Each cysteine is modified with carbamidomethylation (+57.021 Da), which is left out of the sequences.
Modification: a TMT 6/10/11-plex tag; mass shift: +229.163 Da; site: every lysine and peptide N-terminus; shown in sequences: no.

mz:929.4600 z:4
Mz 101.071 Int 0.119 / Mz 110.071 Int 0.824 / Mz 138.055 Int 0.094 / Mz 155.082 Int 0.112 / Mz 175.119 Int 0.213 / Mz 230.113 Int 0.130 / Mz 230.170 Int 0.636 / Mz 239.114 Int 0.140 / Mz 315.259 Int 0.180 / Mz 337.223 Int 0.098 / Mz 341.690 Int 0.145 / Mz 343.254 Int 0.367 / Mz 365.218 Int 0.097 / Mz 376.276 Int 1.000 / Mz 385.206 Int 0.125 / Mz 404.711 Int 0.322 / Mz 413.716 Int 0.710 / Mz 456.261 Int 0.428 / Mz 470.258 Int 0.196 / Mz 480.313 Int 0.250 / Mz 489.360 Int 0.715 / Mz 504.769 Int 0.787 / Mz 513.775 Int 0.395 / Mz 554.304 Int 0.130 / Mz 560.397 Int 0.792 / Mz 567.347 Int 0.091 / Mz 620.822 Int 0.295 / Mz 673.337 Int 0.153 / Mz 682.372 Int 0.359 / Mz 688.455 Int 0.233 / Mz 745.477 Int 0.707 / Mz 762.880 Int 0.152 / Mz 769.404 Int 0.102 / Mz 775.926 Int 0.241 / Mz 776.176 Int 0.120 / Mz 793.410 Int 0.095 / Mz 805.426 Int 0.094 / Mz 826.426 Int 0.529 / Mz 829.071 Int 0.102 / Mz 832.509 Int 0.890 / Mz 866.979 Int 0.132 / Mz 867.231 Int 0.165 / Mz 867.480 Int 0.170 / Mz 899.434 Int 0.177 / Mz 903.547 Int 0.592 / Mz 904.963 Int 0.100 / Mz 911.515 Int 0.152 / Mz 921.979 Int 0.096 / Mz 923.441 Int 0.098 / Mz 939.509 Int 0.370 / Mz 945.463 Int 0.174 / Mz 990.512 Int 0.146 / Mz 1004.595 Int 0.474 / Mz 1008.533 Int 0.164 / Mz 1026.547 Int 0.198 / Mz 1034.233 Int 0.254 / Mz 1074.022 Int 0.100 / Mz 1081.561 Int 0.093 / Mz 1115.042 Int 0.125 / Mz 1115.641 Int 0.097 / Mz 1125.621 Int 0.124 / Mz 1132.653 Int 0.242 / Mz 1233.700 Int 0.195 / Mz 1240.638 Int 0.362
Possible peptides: {"LHSDSGISVDSQS(+79.97)LHDQQTHTQTASGQALK": "75%", "LHSDSGISVDS(+79.97)QSLHDQQTHTQTASGQALK": "25%"}
The peaks do not settle the modification site.
Protein: Tumor necrosis factor receptor superfamily member 16 (Ngfr, P07174); Organism: Rattus norvegicus
Peak assignments for the first candidate: 101.071 [imm Q]; 110.071 [imm H]; 230.113 [internal QT]; 230.170 [intact tag]; 239.114 [internal TH]; 315.259 [a1]; 341.690 [b4^2]; 343.254 [b1]; 376.276 [y1]; 385.206 [b5^2]; 404.711 [b6-18^2]; 413.716 [b6^2]; 470.258 [b7^2]; 480.313 [b2]; 489.360 [y2]; 504.769 [b8-18^2]; 513.775 [b8^2]; 554.304 [b9-18^2]; 560.397 [y3]; 567.347 [b3]; 620.822 [b10^2]; 682.372 [b4]; 688.455 [y4]; 745.477 [y5]; 762.880 [b13-98^2]; 769.404 [b5]; 826.426 [b6]; 832.509 [y6]; 903.547 [y7]; 904.963 [precursor-98^4]; 911.515 [a7]; 921.979 [y15^2]; 939.509 [b7]; 945.463 [b16-98^2]; 990.512 [y16^2]; 1004.595 [y8]; 1008.533 [b8-18]; 1026.547 [b8]; 1081.561 [y18-98^2]; 1125.621 [b9]; 1132.653 [y9]; 1233.700 [y10]; 1240.638 [b10]

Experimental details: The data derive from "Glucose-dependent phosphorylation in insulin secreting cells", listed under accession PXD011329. Sample origin: Rattus norvegicus. RIPA lysis, TCEP reduction, iodoacetamide alkylation, methanol/chloroform precipitation, trypsin/LysC digestion, TMT10plex labelling and pooling, TiO2 phosphopeptide enrichment; nano RP-LC MS/MS on an LTQ Orbitrap Elite with C18 PepMap columns. Experimental condition: strain: INS-1E; material: cell lysate; medium: Krebs-Ringer bicarbonate HEPES buffer; extract: TiO2 phosphopeptide-enriched; multiplexed conditions: high glucose 16.7 mM and low glucose 2.5 mM at 5, 30 and 60 min. Digestion: trypsin. MS/MS acquired on LTQ Orbitrap Elite.